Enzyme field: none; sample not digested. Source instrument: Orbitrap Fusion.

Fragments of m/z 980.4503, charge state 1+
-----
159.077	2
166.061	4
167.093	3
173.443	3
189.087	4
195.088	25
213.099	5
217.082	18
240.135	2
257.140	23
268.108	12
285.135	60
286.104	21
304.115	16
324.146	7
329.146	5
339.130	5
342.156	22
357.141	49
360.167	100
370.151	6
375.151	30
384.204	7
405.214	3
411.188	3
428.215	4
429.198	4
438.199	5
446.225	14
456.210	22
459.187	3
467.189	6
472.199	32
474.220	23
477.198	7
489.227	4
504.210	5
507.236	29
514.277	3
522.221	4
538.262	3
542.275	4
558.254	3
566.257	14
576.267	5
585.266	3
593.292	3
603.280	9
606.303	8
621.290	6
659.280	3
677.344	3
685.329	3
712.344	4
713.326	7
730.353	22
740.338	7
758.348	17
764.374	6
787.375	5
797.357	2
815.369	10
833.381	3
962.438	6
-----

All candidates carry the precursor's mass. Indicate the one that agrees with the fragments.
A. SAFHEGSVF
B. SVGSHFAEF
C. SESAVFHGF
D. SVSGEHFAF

Chosen: C (SESAVFHGF). Matched b and y ions by option: 2 for A, 1 for B, 12 for C and 1 for D.

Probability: 0.99
Ions assigned: 159.077 -> internal SA, 167.093 -> internal HG-CO, 189.087 -> a2, 195.088 -> internal HG, 217.082 -> b2, 257.140 -> internal FH-CO, 285.135 -> internal FH, 304.115 -> b3, 342.156 -> y3-H2O, 357.141 -> b4-H2O, 360.167 -> y3, 375.151 -> b4, 384.204 -> internal VFH, 405.214 -> internal SAVF, 446.225 -> a5, 456.210 -> b5-H2O, 474.220 -> b5, 489.227 -> y4-H2O, 507.236 -> y4, 593.292 -> a6, 603.280 -> b6-H2O, 606.303 -> y5, 621.290 -> b6, 677.344 -> y6, 730.353 -> a7, 740.338 -> b7-H2O, 758.348 -> b7, 764.374 -> y7, 787.375 -> a8, 797.357 -> b8-H2O, 815.369 -> b8, 962.438 -> precursor-H2O